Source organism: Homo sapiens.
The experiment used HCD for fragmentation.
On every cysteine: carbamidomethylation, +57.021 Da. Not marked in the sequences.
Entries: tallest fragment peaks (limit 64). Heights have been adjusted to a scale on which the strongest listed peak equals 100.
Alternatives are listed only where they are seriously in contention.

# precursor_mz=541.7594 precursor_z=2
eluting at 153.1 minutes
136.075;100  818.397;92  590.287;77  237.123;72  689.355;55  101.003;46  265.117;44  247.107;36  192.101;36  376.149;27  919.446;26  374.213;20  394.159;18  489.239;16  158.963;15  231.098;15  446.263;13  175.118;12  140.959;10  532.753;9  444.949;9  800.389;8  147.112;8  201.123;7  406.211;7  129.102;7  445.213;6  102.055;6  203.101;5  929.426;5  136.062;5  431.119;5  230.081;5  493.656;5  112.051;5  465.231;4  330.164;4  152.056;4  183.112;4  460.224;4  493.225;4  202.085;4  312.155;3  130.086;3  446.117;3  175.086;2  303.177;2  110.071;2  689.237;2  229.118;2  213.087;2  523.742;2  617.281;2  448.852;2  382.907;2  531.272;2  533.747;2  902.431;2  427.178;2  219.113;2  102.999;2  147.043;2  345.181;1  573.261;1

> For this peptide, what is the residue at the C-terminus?
The residue is arginine (R).

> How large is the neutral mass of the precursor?
1081.504 Da, from (m/z − 1.00728) × 2.

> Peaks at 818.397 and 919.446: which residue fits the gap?
The two peaks differ by 101.049; this matches threonine (T), residue mass 101.048.

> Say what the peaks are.
102.055 immonium E, 136.075 immonium Y, 175.118 y1, 183.112 int. VT-H2O, 201.123 int. VT, 203.101 int. TE-CO, 213.087 int. TE-H2O, 229.118 int. EV, 231.098 int. TE, 237.123 a2, 247.107 b2-H2O, 265.117 b2, 303.177 y2, 312.155 int. TEV-H2O, 330.164 int. TEV, 345.181 y6 2+, 374.213 y3, 376.149 b3-H2O, 394.159 b3, 460.224 y8 2+, 465.231 a4, 489.239 y4, 493.225 b4, 532.753 precursor-H2O 2+, 573.261 y5-NH3, 590.287 y5, 689.355 y6, 800.389 y7-H2O, 818.397 y7, 919.446 y8

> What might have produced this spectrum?
YTEVTDAQR - 99%